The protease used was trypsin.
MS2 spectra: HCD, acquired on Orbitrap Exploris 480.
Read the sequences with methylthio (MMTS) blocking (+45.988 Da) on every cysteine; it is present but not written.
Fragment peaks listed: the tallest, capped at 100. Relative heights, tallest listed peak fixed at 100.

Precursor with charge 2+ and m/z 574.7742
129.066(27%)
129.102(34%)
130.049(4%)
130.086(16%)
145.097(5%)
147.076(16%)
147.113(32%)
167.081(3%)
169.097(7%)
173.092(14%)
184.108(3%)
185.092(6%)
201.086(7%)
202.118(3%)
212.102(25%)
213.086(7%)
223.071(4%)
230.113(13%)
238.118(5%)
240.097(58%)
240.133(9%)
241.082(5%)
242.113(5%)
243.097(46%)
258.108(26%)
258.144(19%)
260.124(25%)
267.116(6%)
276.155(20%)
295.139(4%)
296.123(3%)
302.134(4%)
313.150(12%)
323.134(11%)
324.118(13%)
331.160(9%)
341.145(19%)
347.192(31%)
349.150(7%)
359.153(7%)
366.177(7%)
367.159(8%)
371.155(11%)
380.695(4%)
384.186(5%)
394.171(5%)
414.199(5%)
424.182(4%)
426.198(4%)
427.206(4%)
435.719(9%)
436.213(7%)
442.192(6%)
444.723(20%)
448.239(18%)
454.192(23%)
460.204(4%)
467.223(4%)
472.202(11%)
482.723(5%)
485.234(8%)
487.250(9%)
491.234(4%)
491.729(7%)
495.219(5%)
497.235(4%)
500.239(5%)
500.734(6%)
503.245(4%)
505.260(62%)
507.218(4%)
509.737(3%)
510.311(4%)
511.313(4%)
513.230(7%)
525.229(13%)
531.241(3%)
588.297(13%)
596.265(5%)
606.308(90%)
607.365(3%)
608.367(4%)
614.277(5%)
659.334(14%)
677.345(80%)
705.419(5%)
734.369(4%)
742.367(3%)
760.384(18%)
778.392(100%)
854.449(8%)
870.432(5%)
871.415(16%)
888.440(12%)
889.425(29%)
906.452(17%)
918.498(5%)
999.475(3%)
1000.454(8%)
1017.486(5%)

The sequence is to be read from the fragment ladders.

From precursor m/z 574.7742 and charge 2+, the neutral mass comes to 1147.534 Da.

y series (read from the C-terminus; start 19.018, water plus a proton):
y1 147.113: +128.095 = K
y2 276.155: +129.042 = E
y3 347.192: +71.037 = A
y4 448.239: +101.047 = T
y5 505.260: +57.021 = G
y6 606.308: +101.048 = T
y7 677.345: +71.037 = A
y8 778.392: +101.047 = T
y9 906.452: +128.060 = Q
Remainder from the last y ion to MH+: 242.09 = a gap that may be N + Q (this step gives no order)

b series | from N-terminus | start H+ (1.007):
b2 243.097: +242.090 = a gap that may be N + Q (this step gives no order)
b3 371.155: +128.058 = Q
b4 472.202: +101.047 = T

Reading, N- to C-terminus: <gap 242.090>QTATGTAEK (unresolved stretches are given as masses).

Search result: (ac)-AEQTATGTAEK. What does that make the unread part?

242.090: (ac)-AE, 242.090 by calculation
The whole peptide comes to 1147.536 Da, against 1147.534 measured.

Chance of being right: 0.99
Matched peaks: [(778.392, "y8"), (606.308, "y6"), (677.345, "y7"), (505.260, "y5"), (240.097, "internal EQ-18"), (243.097, "b2"), (129.102, "y1-18"), (147.113, "y1"), (347.192, "y3"), (889.425, "y9-17"), (258.108, "internal EQ"), (212.102, "internal QT-18"), (260.124, "internal TGT"), (454.192, "b4-18"), (276.155, "y2"), (444.723, "y9-18^2"), (341.145, "internal EQT-18"), (258.144, "y2-18"), (760.384, "y8-18"), (448.239, "y4"), (906.452, "y9"), (130.086, "y1-17"), (173.092, "internal TA"), (659.334, "y7-18"), (588.297, "y6-18"), (525.229, "b5-18"), (230.113, "internal QT"), (888.440, "y9-18"), (371.155, "b3"), (472.202, "b4"), (487.250, "y5-18"), (331.160, "internal TATG"), (359.153, "internal EQT"), (201.086, "internal AE"), (145.097, "internal TA-28"), (242.113, "internal TGT-18"), (1017.486, "y10-18"), (380.695, "y8-18^2"), (302.134, "internal TAE"), (509.737, "y10-17^2"), (202.118, "internal QT-28")]